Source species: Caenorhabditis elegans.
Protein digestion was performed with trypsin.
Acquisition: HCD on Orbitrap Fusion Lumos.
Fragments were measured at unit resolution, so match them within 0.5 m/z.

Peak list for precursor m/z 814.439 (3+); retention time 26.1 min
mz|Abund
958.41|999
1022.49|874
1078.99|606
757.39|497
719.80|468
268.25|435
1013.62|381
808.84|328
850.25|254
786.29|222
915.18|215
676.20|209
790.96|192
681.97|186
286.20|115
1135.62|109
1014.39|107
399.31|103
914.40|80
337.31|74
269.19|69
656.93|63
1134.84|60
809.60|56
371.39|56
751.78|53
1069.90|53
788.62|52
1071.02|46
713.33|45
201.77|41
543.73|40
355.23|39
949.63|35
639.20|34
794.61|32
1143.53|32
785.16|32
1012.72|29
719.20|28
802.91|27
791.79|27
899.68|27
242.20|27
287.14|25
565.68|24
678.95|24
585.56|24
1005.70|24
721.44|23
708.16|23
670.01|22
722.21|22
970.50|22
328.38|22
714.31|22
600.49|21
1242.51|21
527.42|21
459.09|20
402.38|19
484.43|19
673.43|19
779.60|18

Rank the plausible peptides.
ATLLQSEKEELLVANEAAERAR (confidence 99%)

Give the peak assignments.
y(3)++	201.77
b(3)-H2O	268.25
b(3)	286.20
y(6)++	337.31
b(4)	399.31
y(3)	402.38
b(5)	527.42
y(11)++	600.49
y(12)++	656.93
y(6)	673.43
y(18)+++	681.97
y(19)+++	719.80
y(13)++	721.44
y(20)+++	757.39
y(14)++	786.29
y(21)+++	790.96
precursor-H2O+++	808.84
y(15)++	850.25
y(16)++	914.40
y(17)++	958.41
y(9)-NH3	970.50
y(18)++	1022.49
y(19)++	1078.99
b(11)	1242.51

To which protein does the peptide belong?
Myosin-4 (unc-54, P02566), residues 1687 to 1708.

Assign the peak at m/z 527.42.
The m/z 527.42 peak is b(5), meaning the first 5 residues (ATLLQ), charge 1+.